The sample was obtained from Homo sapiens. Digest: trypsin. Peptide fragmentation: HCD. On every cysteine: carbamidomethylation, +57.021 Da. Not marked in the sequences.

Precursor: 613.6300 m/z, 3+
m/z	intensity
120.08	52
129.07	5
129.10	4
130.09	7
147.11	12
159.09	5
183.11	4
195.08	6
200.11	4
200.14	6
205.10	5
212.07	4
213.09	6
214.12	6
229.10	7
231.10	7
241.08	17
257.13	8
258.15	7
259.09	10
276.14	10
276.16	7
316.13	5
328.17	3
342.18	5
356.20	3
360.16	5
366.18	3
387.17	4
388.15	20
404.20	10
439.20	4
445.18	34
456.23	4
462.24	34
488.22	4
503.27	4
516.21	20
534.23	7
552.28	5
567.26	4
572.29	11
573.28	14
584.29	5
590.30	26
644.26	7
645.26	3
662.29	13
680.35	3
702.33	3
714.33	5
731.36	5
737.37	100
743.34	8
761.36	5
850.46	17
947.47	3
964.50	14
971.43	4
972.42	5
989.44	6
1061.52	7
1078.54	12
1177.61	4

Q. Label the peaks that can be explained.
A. 147.11 -> y1+ +K, 276.16 -> y2+ +E, 462.24 -> y3+ +W, 590.30 -> y4+ +Q, 737.37 -> y5+ +F, 850.46 -> y6+ +L, 964.50 -> y7+ +N, 1078.54 -> y8+ +N, 1177.61 -> y9+ +V, 259.09 -> b2+ +EE, 534.23 -> b5+ +FGA, 662.29 -> b6+ +Q, 761.36 -> b7+ +V, 989.44 -> b9+ +NN, 129.10 -> y1-H2O+, 130.09 -> y1-NH3+, 258.15 -> y2-H2O+, 572.29 -> y4-H2O+, 573.28 -> y4-NH3+, 947.47 -> y7-NH3+, 1061.52 -> y8-NH3+, 680.35 -> y11-NH3++, 241.08 -> b2-H2O+, 388.15 -> b3-H2O+, 445.18 -> b4-H2O+, 516.21 -> b5-H2O+, 645.26 -> b6-NH3+, 743.34 -> b7-H2O+, 971.43 -> b9-H2O+, 972.42 -> b9-NH3+, 231.10 -> a2+, 129.07 -> int GA, 200.11 -> int AQ, 205.10 -> int FG, 214.12 -> int VN, 229.10 -> int NN, 257.13 -> int GAQ, 276.14 -> int FQ, 316.13 -> int WE, 328.17 -> int VNN, 342.18 -> int QVN, 356.20 -> int GAQV, 404.20 -> int FGAQ, 456.23 -> int QVNN, 503.27 -> int NLFQ, 120.08 -> imm(F), 159.09 -> imm(W)

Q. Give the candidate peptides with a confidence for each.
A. {"EEFGAQVNNLFQWEK": "very strong, 99%"}

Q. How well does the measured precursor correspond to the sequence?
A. We calculate m/z 613.6284, so the error is +2.5 ppm.

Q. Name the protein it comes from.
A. Protein FAM221B (FAM221B, A6H8Z2), residues 224 to 238.

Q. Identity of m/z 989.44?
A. Assignment for m/z 989.44: b9+, i.e. the first 9 residues (EEFGAQVNN), charge 1+.